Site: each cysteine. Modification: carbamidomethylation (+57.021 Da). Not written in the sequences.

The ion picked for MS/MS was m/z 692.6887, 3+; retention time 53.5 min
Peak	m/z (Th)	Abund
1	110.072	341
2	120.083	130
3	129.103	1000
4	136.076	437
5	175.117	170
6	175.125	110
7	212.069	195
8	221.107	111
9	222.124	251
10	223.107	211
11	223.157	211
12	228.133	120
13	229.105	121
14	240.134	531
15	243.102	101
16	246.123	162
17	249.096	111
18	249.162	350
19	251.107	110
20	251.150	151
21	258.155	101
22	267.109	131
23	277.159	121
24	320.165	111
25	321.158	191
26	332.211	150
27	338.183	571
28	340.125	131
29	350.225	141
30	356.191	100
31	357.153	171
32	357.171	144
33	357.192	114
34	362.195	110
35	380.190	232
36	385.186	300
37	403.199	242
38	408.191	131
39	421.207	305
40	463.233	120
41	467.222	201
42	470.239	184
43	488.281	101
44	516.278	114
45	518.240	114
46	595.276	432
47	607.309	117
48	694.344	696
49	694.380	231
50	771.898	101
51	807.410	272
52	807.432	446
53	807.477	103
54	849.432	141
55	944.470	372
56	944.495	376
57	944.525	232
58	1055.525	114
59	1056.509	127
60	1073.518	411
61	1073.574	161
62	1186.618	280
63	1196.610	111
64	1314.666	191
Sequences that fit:
#1 EKYINNQLEHLVQEYR (0.99)
Calculated monoisotopic mass: 2075.0436 Da
Mass error: +0.3 ppm
Intensity explained: 50%
Bonds covered: 12 of 15
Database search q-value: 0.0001
Observed mass: 2075.044 Da
Assignments:
110.07,immonium H
136.08,immonium Y
175.12,y1
228.13,internal IN
240.13,b2-H2O
249.10,internal EH-H2O
251.15,internal HL
267.11,internal EH
321.16,y2-NH3
338.18,y2
356.19,internal NQL
380.19,internal LEH
403.20,b3-H2O
421.21,b3
467.22,y3
516.28,b4-H2O
595.28,y4
694.34,y5
771.90,y12++
807.43,y6
944.50,y7
1055.53,y8-H2O
1056.51,y8-NH3
1073.52,y8
1186.62,y9
1314.67,y10

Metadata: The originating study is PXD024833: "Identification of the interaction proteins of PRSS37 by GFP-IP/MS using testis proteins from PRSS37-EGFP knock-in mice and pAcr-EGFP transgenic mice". The origin of the sample is Mus musculus. Testis lysates immunoprecipitated with anti-GFP mAb magnetic beads; SDS elution, TCA precipitation, reduction/alkylation, trypsin digestion; nanoLC C18 90 min gradient on TripleTOF 5600, IDA mode. Conditions of this sample: material: testis; genotype: PRSS37-EGFP knock-in heterozygous; extract: anti-GFP immunoprecipitation. Protease: trypsin. Instrument of acquisition: TripleTOF 5600.